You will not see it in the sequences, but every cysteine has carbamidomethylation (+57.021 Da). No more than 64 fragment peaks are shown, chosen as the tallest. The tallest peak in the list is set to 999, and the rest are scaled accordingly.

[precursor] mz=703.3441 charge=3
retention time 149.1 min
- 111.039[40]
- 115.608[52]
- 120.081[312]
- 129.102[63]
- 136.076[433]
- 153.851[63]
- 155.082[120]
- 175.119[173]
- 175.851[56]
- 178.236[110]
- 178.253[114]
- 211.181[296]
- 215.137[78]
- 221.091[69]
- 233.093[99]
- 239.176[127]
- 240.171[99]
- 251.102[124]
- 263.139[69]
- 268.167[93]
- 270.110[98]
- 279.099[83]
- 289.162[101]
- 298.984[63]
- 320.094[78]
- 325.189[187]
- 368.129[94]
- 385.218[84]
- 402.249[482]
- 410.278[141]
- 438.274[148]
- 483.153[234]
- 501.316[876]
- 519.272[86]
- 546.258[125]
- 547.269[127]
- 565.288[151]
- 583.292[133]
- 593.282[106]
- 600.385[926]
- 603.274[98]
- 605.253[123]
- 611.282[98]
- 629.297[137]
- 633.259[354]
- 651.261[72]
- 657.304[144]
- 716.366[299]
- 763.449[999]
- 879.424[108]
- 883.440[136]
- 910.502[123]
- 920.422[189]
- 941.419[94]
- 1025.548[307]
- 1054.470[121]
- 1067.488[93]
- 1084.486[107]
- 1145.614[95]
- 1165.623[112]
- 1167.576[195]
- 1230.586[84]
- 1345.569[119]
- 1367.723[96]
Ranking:
#1 YDPGIGIYGM(ox)DFYVVLNR: 99%
Theoretical neutral mass: 2107.0085 Da; From protein: Large ribosomal subunit protein uL5A (rpl-11.1, Q94300); Location: 126-143; Observed mass: 2107.010 Da
Fragment ions:
120.081	imm F
136.076	imm Y
155.082	internal PG
175.119	y1
221.091	internal YG
251.102	a2
263.139	internal YV
268.167	internal PGI
270.110	internal DPG
279.099	b2
289.162	y2
320.094	internal GM(ox)D
325.189	internal PGIG
368.129	internal YGM(ox)
385.218	y3-NH3
402.249	y3
438.274	internal PGIGI
483.153	internal YGM(ox)D
501.316	y4
546.258	b5
600.385	y5
603.274	b6
716.366	b7
763.449	y6
879.424	b8
910.502	y7
1025.548	y8
1345.569	b12

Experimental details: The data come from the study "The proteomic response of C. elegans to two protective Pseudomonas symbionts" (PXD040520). The sample under study is from Caenorhabditis elegans. Sample details: material: whole body; genotype: wild type; treatment: Escherichia coli OP50 (control); time: 12 h post L4 (young adult); medium: peptone-free medium plates. Cleavage enzyme: trypsin. Instrument: Orbitrap Fusion Lumos, HCD.